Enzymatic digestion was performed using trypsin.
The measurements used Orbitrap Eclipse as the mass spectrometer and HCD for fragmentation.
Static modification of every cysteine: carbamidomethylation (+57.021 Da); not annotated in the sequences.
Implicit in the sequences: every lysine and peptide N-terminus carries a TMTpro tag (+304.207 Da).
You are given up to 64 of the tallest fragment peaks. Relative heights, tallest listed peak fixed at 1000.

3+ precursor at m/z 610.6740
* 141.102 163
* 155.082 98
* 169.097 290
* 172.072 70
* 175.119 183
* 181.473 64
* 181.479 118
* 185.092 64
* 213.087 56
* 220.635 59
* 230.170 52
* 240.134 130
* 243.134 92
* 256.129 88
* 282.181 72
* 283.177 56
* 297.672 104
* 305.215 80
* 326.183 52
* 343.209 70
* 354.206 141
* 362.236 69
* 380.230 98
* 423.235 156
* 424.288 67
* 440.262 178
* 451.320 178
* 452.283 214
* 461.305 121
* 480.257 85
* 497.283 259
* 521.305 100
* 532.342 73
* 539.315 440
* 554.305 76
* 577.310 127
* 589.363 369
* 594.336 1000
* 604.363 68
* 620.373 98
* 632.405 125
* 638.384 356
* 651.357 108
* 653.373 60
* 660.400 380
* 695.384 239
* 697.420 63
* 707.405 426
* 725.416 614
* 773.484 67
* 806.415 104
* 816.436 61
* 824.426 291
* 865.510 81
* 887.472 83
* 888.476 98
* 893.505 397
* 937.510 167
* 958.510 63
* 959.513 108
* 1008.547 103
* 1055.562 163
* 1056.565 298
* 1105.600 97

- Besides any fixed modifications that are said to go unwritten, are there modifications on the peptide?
  Modifications to report: none.

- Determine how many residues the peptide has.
  15 residues long.

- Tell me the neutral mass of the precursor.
  1829.000 Da [(m/z − 1.00728) × 3].

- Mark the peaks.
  {"175.119": "y1", "343.209": "y3", "440.262": "y4", "220.635": "y4²⁺", "497.283": "y5", "594.336": "y6", "297.672": "y6²⁺", "695.384": "y7", "824.426": "y8", "937.510": "y9", "1008.547": "y10", "1105.600": "y11", "452.283": "b1", "539.315": "b2", "638.384": "b3", "725.416": "b4", "893.505": "b6", "326.183": "y3-NH3", "423.235": "y4-NH3", "480.257": "y5-NH3", "577.310": "y6-NH3", "806.415": "y8-H2O", "521.305": "b2-H2O", "620.373": "b3-H2O", "707.405": "b4-H2O", "424.288": "a1", "697.420": "a4", "865.510": "a6", "141.102": "int. PA-CO", "155.082": "int. PG", "169.097": "int. PA", "185.092": "int. SP", "243.134": "int. LE", "256.129": "int. SPA", "282.181": "int. PAL", "305.215": "whole tag"}

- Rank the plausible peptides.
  {"FSVSPALETPGPPAR": "high"}